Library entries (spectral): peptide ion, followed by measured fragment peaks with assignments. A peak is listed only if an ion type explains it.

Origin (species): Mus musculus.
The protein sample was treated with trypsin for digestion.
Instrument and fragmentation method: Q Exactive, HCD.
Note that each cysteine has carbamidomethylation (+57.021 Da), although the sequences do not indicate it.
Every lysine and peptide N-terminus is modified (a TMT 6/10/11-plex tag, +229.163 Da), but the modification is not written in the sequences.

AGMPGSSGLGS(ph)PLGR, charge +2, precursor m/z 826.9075
230.171 [100] whole tag
358.229 [62] b2
489.270 [57] b3
442.278 [47] y4
461.275 [44] a3
777.918 [41] precursor-H3PO4++
175.119 [31] y1
1066.564 [31] y12-H3PO4
301.208 [25] b1
874.430 [19] b8
273.213 [18] a1
232.141 [13] y2
183.150 [12] internal PL-CO
987.516 [11] b9
1254.632 [11] y14-H3PO4
158.093 [10] y1-NH3
969.509 [8] b9-H2O
1113.562 [7] b11-H3PO4
425.251 [7] y4-NH3
730.376 [7] b6
211.145 [6] internal PL
215.115 [6] y2-NH3
959.521 [6] a9
643.345 [6] b5
817.409 [5] b7
330.235 [5] a2
471.258 [4] b3-H2O
155.082 [4] internal PG
738.426 [4] y8-H3PO4
586.327 [4] b4
1044.538 [4] b10
702.379 [4] a6
499.253 [4] internal PGSSGL
789.417 [4] a7
Assignment confidence: 0.99